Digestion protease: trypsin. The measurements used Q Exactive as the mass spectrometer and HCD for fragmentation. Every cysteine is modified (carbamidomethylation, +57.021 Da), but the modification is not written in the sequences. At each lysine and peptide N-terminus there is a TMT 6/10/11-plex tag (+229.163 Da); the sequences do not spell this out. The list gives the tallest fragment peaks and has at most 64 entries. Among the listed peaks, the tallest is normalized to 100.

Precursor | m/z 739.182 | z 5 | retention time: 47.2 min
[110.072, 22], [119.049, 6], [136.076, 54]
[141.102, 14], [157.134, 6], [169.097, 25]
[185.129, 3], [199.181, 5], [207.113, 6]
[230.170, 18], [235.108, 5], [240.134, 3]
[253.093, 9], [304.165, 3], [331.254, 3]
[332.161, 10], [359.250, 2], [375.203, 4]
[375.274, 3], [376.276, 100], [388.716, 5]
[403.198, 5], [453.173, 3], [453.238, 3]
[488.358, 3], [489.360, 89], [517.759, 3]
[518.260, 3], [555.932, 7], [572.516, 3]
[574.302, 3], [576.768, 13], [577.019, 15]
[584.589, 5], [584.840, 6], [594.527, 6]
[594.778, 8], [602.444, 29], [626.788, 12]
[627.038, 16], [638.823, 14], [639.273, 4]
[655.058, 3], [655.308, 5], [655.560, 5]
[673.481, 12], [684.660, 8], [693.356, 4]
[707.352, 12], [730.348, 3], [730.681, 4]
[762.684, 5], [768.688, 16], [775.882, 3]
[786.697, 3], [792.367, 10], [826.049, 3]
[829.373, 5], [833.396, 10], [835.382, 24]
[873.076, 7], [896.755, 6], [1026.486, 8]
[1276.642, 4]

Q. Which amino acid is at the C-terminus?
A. Lysine (K)

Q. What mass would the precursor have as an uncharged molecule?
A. Subtract 1.00728 from the m/z and multiply the result by 5: 3690.874 Da.

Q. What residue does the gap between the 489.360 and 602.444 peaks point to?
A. The step is 113.084; leucine or isoleucine (L/I) has residue mass 113.084 and matches it.

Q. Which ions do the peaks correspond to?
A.
110.072 → H immonium
136.076 → Y immonium
141.102 → int. AP-CO
157.134 → int. LA-CO
169.097 → int. AP
185.129 → int. LA
207.113 → int. AY-CO
230.170 → whole tag
235.108 → int. AY
240.134 → int. APA
253.093 → int. HD
332.161 → int. PAY
359.250 → y1-NH3
376.276 → y1
388.716 → b4(2+)
403.198 → int. APAY
453.173 → int. HDAE
453.238 → b5(2+)
489.360 → y2
517.759 → b6(2+)
518.260 → b6(2+) iso1
555.932 → b11(3+)
574.302 → b7(2+)
602.444 → y3
638.823 → b8(2+)
673.481 → y4
684.660 → b15(3+)
707.352 → b9(2+)
730.348 → b16(3+)
730.681 → b16(3+) iso1
768.688 → b17(3+)
775.882 → b10(2+)
792.367 → b18(3+)
833.396 → b11(2+)
835.382 → b19(3+)
873.076 → b20(3+)
896.755 → b21(3+)
1026.486 → b15(2+)
1276.642 → b8

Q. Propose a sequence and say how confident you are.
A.
* QFRDEELEHHDTGLDHDAELAPAYALLK: 0.99

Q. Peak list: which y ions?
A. y1, y2, y3 and y4.